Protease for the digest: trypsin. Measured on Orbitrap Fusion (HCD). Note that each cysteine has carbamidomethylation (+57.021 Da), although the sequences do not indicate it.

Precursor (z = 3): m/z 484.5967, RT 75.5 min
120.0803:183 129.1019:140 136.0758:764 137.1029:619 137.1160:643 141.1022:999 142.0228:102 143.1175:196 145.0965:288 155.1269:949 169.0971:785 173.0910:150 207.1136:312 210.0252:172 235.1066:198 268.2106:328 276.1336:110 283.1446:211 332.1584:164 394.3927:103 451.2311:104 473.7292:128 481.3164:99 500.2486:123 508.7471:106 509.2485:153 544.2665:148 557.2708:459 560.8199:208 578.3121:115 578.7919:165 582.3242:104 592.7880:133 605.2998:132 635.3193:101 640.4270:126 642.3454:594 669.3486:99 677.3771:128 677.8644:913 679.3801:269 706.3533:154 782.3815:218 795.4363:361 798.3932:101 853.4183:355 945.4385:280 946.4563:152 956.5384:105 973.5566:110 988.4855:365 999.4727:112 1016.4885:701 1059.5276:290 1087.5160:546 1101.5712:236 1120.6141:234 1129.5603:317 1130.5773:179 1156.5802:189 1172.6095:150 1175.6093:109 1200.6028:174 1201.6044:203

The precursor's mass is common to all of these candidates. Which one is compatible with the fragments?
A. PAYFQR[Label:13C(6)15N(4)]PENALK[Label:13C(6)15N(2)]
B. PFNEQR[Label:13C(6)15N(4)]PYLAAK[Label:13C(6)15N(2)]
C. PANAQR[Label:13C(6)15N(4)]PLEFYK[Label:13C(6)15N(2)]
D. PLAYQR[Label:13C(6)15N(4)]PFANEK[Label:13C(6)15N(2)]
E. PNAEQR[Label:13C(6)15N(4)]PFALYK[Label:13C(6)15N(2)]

The answer is A, PAYFQR[Label:13C(6)15N(4)]PENALK[Label:13C(6)15N(2)]. How many b and y ions match? 13 for A, 3 for B, 5 for C, 2 for D and 4 for E.

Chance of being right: 0.99
Annotated peaks: 141.10 (a2) | 155.13 (y1) | 677.86 (y11^2+) | 169.10 (b2) | 136.08 (Imm-Y) | 137.12 (y1-H2O) | 642.35 (y10^2+) | 557.27 (b9^2+) | 853.42 (b7-NH3) | 268.21 (y2) | 207.11 (AY-CO internal) | 679.38 (y6) | 1120.61 (y9) | 560.82 (y9^2+) | 235.11 (AY internal) | 120.08 (Imm-F) | 332.16 (b3) | 592.79 (b10^2+) | 500.25 (b8^2+) | 973.56 (y8) | 276.13 (FQ internal) | 669.35 (y11-NH3^2+)